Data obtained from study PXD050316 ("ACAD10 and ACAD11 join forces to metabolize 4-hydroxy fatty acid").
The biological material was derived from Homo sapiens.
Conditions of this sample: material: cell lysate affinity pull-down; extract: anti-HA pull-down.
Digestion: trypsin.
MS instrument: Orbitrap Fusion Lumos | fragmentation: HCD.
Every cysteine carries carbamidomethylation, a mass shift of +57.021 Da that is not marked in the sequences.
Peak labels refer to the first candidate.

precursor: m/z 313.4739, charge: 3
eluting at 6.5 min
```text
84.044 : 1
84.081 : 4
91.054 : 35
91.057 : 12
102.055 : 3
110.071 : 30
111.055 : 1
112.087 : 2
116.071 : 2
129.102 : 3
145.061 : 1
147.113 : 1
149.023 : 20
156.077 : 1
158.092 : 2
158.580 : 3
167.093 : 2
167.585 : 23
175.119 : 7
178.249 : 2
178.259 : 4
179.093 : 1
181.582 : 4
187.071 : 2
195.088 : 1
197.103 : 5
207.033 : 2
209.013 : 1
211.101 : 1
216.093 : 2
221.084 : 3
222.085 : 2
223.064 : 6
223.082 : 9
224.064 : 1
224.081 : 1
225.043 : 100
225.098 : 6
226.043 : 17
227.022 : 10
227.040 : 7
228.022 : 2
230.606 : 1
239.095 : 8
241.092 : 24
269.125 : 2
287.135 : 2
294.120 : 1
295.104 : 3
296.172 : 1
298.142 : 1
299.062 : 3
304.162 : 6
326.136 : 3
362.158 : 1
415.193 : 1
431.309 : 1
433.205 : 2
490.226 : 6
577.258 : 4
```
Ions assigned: [(175.12, "y1 +R"), (304.16, "y2 +E"), (433.21, "y3 +E"), (490.23, "y4 +G"), (577.26, "y5 +S"), (225.10, "b2 +HS"), (362.16, "b3 +H"), (181.58, "b3++"), (158.09, "y1-NH3"), (287.14, "y2-NH3"), (415.19, "y3-H2O"), (216.09, "b4-H2O++"), (197.10, "a2"), (84.04, "Imm-E-H2O"), (102.06, "Imm-E"), (110.07, "Imm-H"), (112.09, "Imm-R-NH3")]
Plausible peptides:
1. HSHSGEER: 99%
Modifications: none | Molecular formula: C36H55N15O15 | Mass error: -0.4 ppm | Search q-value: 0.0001 | Source protein: Cyclin-dependent kinase 13 (CDK13, Q14004) | Position in protein: 235-242 | Species: Homo sapiens | Residues the ladder does not order: H1-S2